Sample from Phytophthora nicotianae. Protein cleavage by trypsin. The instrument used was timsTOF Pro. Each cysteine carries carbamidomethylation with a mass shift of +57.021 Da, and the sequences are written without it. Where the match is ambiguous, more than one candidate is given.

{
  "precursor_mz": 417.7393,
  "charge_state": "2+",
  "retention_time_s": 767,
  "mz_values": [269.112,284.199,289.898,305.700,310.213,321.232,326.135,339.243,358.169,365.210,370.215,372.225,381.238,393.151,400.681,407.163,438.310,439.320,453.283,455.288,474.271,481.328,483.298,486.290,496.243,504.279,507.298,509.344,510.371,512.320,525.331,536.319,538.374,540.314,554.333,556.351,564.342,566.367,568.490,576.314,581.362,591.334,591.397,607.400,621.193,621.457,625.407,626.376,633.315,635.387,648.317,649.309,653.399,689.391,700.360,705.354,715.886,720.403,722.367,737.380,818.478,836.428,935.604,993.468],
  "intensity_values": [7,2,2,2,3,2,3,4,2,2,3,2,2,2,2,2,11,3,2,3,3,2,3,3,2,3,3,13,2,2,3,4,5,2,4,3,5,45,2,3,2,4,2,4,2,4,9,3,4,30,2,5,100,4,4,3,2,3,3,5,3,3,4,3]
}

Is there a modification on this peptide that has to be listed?
No, none.

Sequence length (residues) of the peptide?
Number of residues: 8.

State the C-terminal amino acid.
Tyrosine (Y)

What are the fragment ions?
269.112,y2 +SY
326.135,y3 +G
496.243,y5 +VA
339.243,b3 +KPL
438.310,b4 +V
509.344,b5 +A
566.367,b6 +G
653.399,b7 +S
321.232,b3-18
635.387,b7-18
538.374,a6
625.407,a7
284.199,internal LVA
310.213,internal PLV

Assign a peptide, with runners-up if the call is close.
KPLVAGSY
Confidence: fairly high

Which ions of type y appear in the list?
y2, y3 and y5.